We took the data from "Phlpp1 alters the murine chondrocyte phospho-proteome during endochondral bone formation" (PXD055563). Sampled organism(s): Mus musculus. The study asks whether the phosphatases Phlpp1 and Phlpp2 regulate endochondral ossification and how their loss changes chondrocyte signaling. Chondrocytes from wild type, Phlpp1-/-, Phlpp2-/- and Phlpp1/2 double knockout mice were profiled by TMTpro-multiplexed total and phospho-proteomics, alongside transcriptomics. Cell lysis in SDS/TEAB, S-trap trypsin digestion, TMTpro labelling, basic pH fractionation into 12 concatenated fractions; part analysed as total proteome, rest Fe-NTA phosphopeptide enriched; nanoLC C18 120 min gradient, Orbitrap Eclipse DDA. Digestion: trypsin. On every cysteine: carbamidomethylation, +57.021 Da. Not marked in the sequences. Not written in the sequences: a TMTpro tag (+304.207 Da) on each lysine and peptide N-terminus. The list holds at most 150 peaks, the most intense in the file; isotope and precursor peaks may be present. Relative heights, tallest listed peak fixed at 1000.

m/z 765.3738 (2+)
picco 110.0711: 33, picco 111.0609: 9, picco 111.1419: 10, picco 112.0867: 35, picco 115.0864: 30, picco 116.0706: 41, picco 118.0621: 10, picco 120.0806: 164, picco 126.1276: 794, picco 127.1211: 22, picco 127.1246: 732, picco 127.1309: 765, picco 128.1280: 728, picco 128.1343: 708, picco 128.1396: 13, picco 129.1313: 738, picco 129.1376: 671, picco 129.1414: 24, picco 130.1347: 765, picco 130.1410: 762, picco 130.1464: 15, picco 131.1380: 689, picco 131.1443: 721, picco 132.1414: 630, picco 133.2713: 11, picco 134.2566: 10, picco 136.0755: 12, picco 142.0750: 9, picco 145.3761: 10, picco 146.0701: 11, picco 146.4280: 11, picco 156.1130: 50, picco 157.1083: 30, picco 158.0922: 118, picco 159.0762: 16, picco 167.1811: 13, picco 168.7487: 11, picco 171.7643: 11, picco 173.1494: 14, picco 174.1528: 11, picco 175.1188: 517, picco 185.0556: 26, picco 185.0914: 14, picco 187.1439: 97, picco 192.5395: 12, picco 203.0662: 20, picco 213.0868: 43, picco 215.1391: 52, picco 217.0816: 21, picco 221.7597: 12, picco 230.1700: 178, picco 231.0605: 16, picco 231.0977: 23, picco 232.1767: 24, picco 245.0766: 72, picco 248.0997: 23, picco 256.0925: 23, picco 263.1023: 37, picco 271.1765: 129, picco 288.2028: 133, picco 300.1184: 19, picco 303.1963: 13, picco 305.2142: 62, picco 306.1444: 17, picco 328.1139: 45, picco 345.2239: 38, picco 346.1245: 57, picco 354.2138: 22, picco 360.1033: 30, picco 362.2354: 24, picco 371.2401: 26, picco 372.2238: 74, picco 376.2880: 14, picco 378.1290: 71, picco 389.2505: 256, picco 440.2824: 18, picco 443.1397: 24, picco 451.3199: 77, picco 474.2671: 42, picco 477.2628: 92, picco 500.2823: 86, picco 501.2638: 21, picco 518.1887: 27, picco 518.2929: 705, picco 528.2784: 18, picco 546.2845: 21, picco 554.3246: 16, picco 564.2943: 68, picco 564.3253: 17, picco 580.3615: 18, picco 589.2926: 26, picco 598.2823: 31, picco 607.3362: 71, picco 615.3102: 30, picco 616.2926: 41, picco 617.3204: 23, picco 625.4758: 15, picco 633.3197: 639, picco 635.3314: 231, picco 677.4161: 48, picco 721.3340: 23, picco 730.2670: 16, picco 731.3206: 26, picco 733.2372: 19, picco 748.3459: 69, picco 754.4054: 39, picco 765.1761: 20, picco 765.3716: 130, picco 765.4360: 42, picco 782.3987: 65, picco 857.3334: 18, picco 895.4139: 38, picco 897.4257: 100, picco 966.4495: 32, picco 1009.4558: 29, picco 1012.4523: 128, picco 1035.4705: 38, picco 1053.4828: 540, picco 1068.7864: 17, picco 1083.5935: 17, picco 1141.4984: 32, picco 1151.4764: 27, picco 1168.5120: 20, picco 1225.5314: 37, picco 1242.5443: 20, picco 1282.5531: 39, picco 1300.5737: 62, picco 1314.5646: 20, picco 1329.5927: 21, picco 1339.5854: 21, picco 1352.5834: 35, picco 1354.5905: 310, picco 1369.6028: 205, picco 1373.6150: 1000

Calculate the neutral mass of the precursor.
Neutral mass = 2 × (m/z − 1.00728) = 1528.733 Da.

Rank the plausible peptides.
GDSAFDDETLR, confident, 99%

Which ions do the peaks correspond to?
112.0867 [R-NH3 immonium], 120.0806 [F immonium], 126.1276 [reporter], 127.1211 [reporter], 127.1246 [reporter], 127.1309 [reporter], 128.1280 [reporter], 128.1343 [reporter], 128.1396 [reporter], 129.1313 [reporter], 129.1376 [reporter], 129.1414 [reporter], 130.1347 [reporter], 130.1410 [reporter], 130.1464 [reporter], 131.1380 [reporter], 131.1443 [reporter], 132.1414 [reporter], 157.1083 [y1-H2O], 158.0922 [y1-NH3], 159.0762 [internal-SA], 175.1188 [y1], 185.0556 [internal-DS-H2O], 187.1439 [internal-TL-CO], 203.0662 [internal-DS], 213.0868 [internal-ET-H2O], 215.1391 [internal-TL], 217.0816 [internal-DE-CO], 231.0605 [internal-DD], 231.0977 [internal-ET], 245.0766 [internal-DE], 263.1023 [internal-FD], 271.1765 [y2-NH3], 288.2028 [y2], 305.2142 [cleaved tag], 306.1444 [internal-SAF], 328.1139 [internal-DET-H2O], 346.1245 [internal-DET], 360.1033 [internal-DDE], 362.2354 [b1], 371.2401 [y3-H2O], 372.2238 [y3-NH3], 378.1290 [internal-FDD], 389.2505 [y3], 477.2628 [b2], 500.2823 [y4-H2O], 501.2638 [y4-NH3], 518.2929 [y4], 546.2845 [b3-H2O], 564.2943 [b3], 607.3362 [a4], 615.3102 [y5-H2O], 616.2926 [y5-NH3], 617.3204 [b4-H2O], 633.3197 [y5], 635.3314 [b4], 731.3206 [y6-NH3], 748.3459 [y6], 754.4054 [a5], 765.3716 [parent++], 782.3987 [b5], 895.4139 [y7], 897.4257 [b6], 966.4495 [y8], 1012.4523 [b7], 1035.4705 [y9-H2O], 1053.4828 [y9], 1141.4984 [b8], 1151.4764 [y10-NH3], 1168.5120 [y10], 1242.5443 [b9]

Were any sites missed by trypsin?
Missed sites: 0.